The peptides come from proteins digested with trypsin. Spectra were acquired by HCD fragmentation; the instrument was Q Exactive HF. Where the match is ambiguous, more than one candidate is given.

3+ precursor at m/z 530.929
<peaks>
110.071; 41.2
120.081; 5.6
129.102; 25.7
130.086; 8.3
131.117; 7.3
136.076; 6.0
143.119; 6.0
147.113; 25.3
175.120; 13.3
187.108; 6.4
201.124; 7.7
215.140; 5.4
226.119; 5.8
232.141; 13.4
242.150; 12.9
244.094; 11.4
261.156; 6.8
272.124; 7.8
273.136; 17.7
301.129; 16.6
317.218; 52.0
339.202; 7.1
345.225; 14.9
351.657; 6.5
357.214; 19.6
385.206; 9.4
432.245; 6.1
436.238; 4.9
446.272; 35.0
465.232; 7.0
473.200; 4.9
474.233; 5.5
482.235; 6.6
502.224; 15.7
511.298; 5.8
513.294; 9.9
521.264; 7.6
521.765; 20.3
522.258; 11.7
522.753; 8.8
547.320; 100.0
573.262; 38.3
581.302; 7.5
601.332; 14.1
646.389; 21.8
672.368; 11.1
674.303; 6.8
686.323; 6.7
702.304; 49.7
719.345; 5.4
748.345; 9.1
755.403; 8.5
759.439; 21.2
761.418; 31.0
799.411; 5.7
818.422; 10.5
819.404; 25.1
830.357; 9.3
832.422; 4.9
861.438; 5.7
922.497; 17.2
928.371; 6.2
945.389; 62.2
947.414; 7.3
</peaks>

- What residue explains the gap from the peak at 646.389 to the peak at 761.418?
  That is a gap of 115.029, so it matches aspartate (D) (residue mass 115.027).

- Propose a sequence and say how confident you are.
  #1 SREEAEQDVTTLGR, 99%

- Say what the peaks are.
  175.120 -> y1+; 201.124 -> VT internal; 215.140 -> TL internal; 232.141 -> y2+; 244.094 -> QD internal; 345.225 -> y3+; 351.657 -> b6++; 436.238 -> y8-H2O++; 446.272 -> y4+; 473.200 -> b8++; 474.233 -> a4+; 502.224 -> b4+; 547.320 -> y5+; 573.262 -> b5+; 646.389 -> y6+; 702.304 -> b6+; 761.418 -> y7+; 830.357 -> b7+; 928.371 -> b8-NH3+; 945.389 -> b8+
Looks chimeric with: HYGGLTGLNK, 2+, precursor 530.28. Ions: 147.113 -> y1+; 261.156 -> y2+; 301.129 -> b2+; 686.323 -> b7+; 759.439 -> y8+; 799.411 -> b8+; 922.497 -> y9+